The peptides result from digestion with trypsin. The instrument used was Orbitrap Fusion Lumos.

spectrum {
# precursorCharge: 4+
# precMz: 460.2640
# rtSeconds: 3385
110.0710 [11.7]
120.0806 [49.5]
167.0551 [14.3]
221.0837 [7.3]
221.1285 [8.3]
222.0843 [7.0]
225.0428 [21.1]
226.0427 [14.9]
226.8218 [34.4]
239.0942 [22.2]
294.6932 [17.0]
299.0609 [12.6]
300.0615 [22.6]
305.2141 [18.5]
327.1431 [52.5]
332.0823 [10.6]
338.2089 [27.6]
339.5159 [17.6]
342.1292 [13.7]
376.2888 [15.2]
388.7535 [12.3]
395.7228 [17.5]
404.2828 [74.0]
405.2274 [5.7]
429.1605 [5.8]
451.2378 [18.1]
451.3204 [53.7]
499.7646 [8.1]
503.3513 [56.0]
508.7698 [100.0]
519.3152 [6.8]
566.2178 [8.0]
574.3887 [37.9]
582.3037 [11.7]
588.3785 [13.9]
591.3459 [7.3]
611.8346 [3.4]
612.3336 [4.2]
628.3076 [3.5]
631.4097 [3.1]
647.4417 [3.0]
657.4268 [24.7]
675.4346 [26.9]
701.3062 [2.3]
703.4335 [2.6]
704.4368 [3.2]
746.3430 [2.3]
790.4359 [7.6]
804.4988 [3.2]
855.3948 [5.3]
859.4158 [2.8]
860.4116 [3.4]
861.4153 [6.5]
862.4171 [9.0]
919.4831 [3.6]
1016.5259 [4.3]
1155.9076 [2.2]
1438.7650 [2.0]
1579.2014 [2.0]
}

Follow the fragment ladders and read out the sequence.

The precursor ion (m/z 460.2640, charge 4+) has a neutral mass of 1837.027 Da.

y ladder as read from the C-terminus, with water plus a proton (19.018) as the base:
y1 451.3204: +432.3026 = K(+304.21)
y2 588.3785: +137.0581 = H
y4 790.4359: +202.0574 = a mass that would fit D + S
y5 919.4831: +129.0472 = E
y6 1016.5259: +97.0428 = P
From the final y ion to the full peptide (MH+): 821.51 = an unread stretch

b series, reading in from the N-terminus, initial value a proton (1.007):
b1 404.2828: +403.2755 = V with the terminal +304.21
b2 503.3513: +99.0685 = V
b3 574.3887: +71.0374 = A
b4 675.4346: +101.0459 = T

b 675.4346 plus y 1016.5259 differs from the neutral mass plus two protons by 147.08 = F

Sequence with mass gaps: [TMTpro]-VVATFPE<202.0574>HK[TMTpro].

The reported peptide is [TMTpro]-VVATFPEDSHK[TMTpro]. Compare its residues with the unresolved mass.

202.0574 = DS (calculated 202.059)
The whole peptide comes to 1837.023 Da, against 1837.027 measured.

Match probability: 99%
Matched peaks: 451.3204 y(1); 588.3785 y(2); 294.6932 y(2) 2+; 338.2089 y(3) 2+; 790.4359 y(4); 395.7228 y(4) 2+; 919.4831 y(5); 1016.5259 y(6); 508.7698 y(6) 2+; 339.5159 y(6) 3+; 582.3037 y(7) 2+; 404.2828 b(1); 503.3513 b(2); 574.3887 b(3); 675.4346 b(4); 451.2378 y(5)-H2O 2+; 499.7646 y(6)-H2O 2+; 657.4268 b(4)-H2O; 804.4988 b(5)-H2O; 376.2888 a(1); 647.4417 a(4); 342.1292 internal-PED; 429.1605 internal-PEDS; 566.2178 internal-PEDSH; 110.0710 H immonium; 120.0806 F immonium; 305.2141 whole tag